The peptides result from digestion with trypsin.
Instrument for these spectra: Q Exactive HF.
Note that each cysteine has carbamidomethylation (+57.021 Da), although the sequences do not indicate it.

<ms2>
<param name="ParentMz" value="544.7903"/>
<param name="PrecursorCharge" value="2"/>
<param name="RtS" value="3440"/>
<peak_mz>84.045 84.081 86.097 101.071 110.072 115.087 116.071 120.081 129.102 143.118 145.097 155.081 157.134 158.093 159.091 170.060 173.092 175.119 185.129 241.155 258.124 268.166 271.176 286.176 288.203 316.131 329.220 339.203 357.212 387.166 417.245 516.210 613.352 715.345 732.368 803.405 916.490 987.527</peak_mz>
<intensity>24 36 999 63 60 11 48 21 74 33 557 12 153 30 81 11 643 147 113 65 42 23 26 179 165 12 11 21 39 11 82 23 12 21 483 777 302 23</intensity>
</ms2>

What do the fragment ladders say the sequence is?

For the precursor at m/z 544.7903 in charge state 2+, the neutral mass is 1087.566 Da.

Beginning at water plus a proton (19.018), read the y ions from the C-terminus:
y1 175.119: +156.101 = R
y2 288.203: +113.084 = L/I
y3 417.245: +129.042 = E
y5 732.368: +315.123 = a gap (could be E + W, in either order)
y6 803.405: +71.037 = A
y7 916.490: +113.085 = L/I
y8 987.527: +71.037 = A
From the last y ion to the whole peptide (MH+): 101.05 = T

In the b series, reading runs from the N-terminus and begins at a proton (1.007):
b2 173.092: +172.085 = a gap (could be A + T, in either order)
b3 286.176: +113.084 = L/I
b4 357.212: +71.036 = A

The steps fix TALA(315.123 Da)ELR, where a mass stands for residues that they leave open. Leu and Ile weigh the same, so both are written L.

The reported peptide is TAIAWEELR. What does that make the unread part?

Gap 315.123 -> WE (315.122)
Calculated mass 1087.566 Da; observed 1087.566 Da.

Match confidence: 99%
Matched peaks: E-H2O immonium at 84.045, L/I immonium at 86.097, a2 at 145.097, b2-H2O at 155.081, AI-CO internal at 157.134, y1-NH3 at 158.093, W immonium at 159.091, b2 at 173.092, y1 at 175.119, AI internal at 185.129, AW internal at 258.124, b3-H2O at 268.166, y2-NH3 at 271.176, b3 at 286.176, y2 at 288.203, WE internal at 316.131, a4 at 329.220, b4-H2O at 339.203, b4 at 357.212, AWE internal at 387.166, y3 at 417.245, AWEE internal at 516.210, y5-NH3 at 715.345, y5 at 732.368, y6 at 803.405, y7 at 916.490, y8 at 987.527